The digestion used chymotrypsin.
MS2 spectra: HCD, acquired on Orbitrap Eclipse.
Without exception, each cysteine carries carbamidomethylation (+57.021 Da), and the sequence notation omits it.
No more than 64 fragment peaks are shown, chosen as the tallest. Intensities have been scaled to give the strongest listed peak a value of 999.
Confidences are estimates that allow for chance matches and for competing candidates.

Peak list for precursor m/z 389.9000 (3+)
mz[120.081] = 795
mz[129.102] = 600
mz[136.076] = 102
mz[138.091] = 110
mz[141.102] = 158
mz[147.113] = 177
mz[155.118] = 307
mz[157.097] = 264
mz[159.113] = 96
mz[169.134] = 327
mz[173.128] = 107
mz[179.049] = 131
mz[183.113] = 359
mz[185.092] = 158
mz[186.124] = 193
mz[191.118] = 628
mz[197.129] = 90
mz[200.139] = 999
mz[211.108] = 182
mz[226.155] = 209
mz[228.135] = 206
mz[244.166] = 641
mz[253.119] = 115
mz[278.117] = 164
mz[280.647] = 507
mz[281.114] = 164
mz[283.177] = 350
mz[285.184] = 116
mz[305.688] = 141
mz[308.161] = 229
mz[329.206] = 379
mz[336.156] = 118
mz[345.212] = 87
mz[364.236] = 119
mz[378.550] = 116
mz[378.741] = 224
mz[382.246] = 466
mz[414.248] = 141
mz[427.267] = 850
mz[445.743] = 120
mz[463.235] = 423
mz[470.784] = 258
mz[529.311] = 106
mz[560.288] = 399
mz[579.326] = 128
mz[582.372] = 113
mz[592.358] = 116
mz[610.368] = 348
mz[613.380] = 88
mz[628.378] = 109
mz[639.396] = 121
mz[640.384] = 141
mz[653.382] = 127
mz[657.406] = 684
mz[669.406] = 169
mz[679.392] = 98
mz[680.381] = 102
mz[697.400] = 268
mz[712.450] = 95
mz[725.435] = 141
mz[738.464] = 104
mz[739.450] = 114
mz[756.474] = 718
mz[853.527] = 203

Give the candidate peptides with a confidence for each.
1. NLSPVGRVTPK, high, 99%

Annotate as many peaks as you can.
{"y1-H2O": 129.102, "y1": 147.113, "a2": 200.139, "b2-NH3": 211.108, "y2-H2O": 226.155, "b2": 228.135, "y2": 244.166, "y6^2": 329.206, "y3": 345.212, "y7^2": 378.741, "internal GRVT": 414.248, "y8^2": 427.267, "y9^2": 470.784, "y5-H2O": 582.372, "internal PVGRVT": 610.368, "y6-H2O": 639.396, "y6-NH3": 640.384, "y6": 657.406, "y7-H2O": 738.464, "y7-NH3": 739.450, "y7": 756.474, "y8": 853.527}

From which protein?
Cytochrome c oxidase subunit 7B2, mitochondrial (COX7B2, Q8TF08), residues 66 to 76; it is shared, with other genes numbering 1.

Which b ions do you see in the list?
b2.